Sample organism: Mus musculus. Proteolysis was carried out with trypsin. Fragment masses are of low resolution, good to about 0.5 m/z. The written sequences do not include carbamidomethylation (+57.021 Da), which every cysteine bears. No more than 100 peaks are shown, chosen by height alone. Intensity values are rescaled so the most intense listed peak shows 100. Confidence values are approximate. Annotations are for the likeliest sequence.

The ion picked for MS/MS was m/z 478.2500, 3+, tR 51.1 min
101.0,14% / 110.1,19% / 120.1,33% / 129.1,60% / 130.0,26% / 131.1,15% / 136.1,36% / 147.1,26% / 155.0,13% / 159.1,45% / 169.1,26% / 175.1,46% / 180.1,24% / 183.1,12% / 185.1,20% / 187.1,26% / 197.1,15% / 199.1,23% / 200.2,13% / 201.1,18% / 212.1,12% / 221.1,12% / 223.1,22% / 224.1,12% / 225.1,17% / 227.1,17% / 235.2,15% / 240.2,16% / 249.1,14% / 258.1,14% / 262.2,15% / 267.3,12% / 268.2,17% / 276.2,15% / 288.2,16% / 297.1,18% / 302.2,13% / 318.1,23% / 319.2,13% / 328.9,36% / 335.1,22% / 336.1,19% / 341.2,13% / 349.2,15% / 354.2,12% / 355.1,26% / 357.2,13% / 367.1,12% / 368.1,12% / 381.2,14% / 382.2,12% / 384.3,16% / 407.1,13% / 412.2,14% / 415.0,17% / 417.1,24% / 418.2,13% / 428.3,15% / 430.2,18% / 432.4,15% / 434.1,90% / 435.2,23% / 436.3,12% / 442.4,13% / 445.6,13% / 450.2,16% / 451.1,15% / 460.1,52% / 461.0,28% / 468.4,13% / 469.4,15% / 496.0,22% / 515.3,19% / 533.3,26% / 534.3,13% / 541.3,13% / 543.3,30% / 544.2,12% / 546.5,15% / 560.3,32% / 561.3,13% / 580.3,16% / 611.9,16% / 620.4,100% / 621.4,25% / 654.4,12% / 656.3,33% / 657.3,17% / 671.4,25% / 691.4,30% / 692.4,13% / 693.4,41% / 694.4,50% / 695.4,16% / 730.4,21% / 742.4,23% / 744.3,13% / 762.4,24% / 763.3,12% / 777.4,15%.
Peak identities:
159.1: imm. W
175.1: y1+
297.1: b2-H2O+
318.1: y2-NH3+
412.2: b3-H2O+
430.2: b3+
434.1: y3+
435.2: y3+ 13C
533.3: y4+
543.3: b4+
544.2: b4+ 13C
620.4: y5+
621.4: y5+ 13C
671.4: b5+
691.4: y6+
692.4: y6+ 13C
742.4: b6+
762.4: y7+
763.3: y7+ 13C
Suggested sequence: KWDLQAASVVCR
Match probability: 0.99
Chemical formula: C62H101N19O18S | Calculated monoisotopic mass: 1431.7293 Da | Error: -0.8 ppm | Bonds covered: 8 of 11 | Residues the ladder does not order: K1-D3, V10-C11